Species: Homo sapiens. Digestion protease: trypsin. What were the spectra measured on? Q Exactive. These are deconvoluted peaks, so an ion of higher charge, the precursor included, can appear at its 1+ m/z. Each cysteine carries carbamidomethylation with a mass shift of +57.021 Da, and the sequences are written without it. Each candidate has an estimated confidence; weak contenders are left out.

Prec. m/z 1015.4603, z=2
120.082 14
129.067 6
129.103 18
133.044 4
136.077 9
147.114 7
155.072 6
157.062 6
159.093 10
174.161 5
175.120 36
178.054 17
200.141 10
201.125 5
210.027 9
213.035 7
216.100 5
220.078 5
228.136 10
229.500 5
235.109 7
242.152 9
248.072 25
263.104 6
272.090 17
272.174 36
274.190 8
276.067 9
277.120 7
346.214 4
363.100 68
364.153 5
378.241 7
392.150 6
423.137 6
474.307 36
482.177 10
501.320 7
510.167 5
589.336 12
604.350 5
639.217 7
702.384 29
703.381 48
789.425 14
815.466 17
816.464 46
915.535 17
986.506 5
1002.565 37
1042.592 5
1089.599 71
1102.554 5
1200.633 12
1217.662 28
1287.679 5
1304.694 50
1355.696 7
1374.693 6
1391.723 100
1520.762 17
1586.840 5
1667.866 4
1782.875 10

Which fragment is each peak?
Imm-F = 120.082, Imm-C(cam) = 133.044, y1 = 175.120, int(IN-CO) = 200.141, int(TV) = 201.125, int(SQ) = 216.100, a2 = 220.078, int(IN) = 228.136, int(DF-CO) = 235.109, b2 = 248.072, int(DF) = 263.104, y2 = 274.190, int(CD) = 276.067, int(FE) = 277.120, b3 = 363.100, int(FES) = 364.153, int(DFE) = 392.150, int(CDF) = 423.137, y4 = 474.307, a4 = 482.177, b4 = 510.167, y5 = 589.336, b5 = 639.217, y6 = 703.381, y7 = 816.464, y8 = 915.535, y9 = 1002.565, y10 = 1089.599, y11-NH3 = 1200.633, y11 = 1217.662, y12 = 1304.694, y13-NH3 = 1374.693, y13 = 1391.723, y14 = 1520.762, y16 = 1782.875

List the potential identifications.
SCDFESSQSSVINDTVVR
Match confidence: very high
Next best: none

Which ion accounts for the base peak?
Identity of m/z 1391.723: y13 - the last 13 residues (SSQSSVINDTVVR), charge 1+.

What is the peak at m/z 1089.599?
The m/z 1089.599 peak is y10, meaning the last 10 residues (SSVINDTVVR), charge 1+.